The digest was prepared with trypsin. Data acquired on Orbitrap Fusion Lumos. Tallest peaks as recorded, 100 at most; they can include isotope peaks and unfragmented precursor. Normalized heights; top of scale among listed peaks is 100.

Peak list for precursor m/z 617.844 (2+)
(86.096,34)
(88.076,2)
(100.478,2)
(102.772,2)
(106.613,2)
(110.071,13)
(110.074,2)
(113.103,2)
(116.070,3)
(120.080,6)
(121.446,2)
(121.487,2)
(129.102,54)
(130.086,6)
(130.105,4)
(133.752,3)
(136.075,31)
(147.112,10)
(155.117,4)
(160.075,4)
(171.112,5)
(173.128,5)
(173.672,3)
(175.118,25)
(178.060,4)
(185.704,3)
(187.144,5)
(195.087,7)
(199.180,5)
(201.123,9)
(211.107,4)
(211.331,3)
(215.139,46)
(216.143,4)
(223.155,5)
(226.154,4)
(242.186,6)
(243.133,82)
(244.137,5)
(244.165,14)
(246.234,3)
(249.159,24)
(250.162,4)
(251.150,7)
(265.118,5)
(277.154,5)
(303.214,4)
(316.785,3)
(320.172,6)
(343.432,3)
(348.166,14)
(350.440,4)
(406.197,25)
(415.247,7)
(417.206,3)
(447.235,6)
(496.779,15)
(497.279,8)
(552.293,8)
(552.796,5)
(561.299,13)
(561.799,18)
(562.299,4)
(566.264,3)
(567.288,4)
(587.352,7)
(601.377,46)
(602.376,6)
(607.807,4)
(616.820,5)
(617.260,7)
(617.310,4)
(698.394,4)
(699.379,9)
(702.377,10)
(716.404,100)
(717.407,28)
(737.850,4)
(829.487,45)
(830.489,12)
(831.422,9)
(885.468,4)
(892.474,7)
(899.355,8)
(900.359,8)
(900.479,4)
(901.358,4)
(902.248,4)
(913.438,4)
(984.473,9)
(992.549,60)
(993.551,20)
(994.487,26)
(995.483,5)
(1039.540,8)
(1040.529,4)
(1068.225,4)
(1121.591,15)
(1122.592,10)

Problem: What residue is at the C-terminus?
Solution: Arginine, R.

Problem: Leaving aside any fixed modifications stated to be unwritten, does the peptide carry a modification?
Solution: None.

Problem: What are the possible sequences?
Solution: IEYIDNALKR
Confidence: 0.99

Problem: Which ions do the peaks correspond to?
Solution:
| m/z | ion |
|---|---|
| 175.118 | y1 |
| 303.214 | y2 |
| 601.377 | y5 |
| 716.404 | y6 |
| 829.487 | y7 |
| 415.247 | y7²⁺ |
| 992.549 | y8 |
| 496.779 | y8²⁺ |
| 1121.591 | y9 |
| 561.299 | y9²⁺ |
| 243.133 | b2 |
| 406.197 | b3 |
| 698.394 | y6-H2O |
| 699.379 | y6-NH3 |
| 552.293 | y9-H2O²⁺ |
| 215.139 | a2 |
| 242.186 | internal-LK |
| 249.159 | internal-YI-CO |
| 277.154 | internal-YI |
| 86.096 | Imm-L/I |
| 136.075 | Imm-Y |
| 216.143 | a2+i |
| 244.137 | b2+i |
| 250.162 | internal-YI-CO+i |
| 497.279 | y8²⁺+i |
| 552.796 | y9-H2O²⁺+i |
| 602.376 | y5+i |
| 717.407 | y6+i |
| 830.489 | y7+i |
| 993.551 | y8+i |
| 1122.592 | y9+i |

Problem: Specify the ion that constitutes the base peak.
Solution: The signal at m/z 716.404 is annotated y6: the last 6 residues (DNALKR), charge 1+.

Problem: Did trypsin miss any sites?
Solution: 1; cleavage was missed after K9.

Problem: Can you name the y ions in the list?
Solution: y1, y2, y5, y6, y7, y8 and y9.